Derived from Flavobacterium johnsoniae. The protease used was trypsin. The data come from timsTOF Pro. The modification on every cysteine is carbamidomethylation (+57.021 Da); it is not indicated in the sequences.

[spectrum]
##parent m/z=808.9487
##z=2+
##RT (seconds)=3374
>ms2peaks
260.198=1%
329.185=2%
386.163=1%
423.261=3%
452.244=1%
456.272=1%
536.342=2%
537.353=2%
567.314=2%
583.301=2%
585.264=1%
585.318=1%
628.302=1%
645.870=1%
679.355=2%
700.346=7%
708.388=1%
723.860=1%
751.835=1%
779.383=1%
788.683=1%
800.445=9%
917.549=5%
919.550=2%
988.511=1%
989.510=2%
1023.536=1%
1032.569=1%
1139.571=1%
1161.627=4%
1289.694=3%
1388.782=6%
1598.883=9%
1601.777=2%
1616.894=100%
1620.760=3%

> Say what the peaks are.
260.198 y2 +LK; 423.261 y3 +Y; 536.342 y4 +L; 917.549 y8; 1032.569 y9 +D; 1161.627 y10 +E; 1289.694 y11 +K; 1388.782 y12 +V; 585.318 b5; 700.346 b6 +D; 679.355 b12++; 567.314 b5-H2O; 779.383 b7-H2O; 800.445 parent-NH3++; 1616.894 parent

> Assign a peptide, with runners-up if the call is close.
1) EVVKEDPNGILYLK [0.99]